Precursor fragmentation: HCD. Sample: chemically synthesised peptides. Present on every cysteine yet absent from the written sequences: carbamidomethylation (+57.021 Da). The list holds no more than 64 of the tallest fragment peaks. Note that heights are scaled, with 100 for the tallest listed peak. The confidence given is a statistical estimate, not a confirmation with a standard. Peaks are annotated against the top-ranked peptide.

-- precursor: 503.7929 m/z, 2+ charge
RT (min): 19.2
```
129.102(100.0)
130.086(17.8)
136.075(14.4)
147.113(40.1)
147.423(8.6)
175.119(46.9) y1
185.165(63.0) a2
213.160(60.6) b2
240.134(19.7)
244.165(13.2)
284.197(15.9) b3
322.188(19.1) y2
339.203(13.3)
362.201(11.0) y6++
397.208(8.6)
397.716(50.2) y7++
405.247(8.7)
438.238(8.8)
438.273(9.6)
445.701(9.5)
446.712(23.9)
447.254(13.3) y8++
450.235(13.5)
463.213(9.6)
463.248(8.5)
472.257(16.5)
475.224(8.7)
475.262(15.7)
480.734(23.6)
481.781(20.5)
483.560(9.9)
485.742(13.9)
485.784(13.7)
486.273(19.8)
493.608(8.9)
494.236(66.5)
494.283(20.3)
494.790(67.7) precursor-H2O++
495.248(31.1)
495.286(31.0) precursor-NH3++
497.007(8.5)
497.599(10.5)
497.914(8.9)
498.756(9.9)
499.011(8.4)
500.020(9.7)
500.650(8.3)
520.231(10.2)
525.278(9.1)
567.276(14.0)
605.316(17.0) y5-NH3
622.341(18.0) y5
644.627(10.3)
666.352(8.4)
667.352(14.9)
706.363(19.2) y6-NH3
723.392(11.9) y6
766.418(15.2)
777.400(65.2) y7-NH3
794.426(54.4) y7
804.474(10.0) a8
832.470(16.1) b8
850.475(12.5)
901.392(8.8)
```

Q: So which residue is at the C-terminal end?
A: That is arginine (R).

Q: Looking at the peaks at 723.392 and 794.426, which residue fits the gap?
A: Observed difference: 71.034. Matching residue: alanine (A). Residue mass: 71.037.

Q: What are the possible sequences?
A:
  LVATGSRFR (99%)

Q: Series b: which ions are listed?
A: b2, b3 and b8.

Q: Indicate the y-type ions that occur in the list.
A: y1, y2, y5, y6, y7 and y8.

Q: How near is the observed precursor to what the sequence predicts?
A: That is an error of -0.7 ppm, since the calculated m/z is 503.7933.

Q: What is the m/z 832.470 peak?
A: m/z 832.470 is b8: the first 8 residues (LVATGSRF), charge 1+.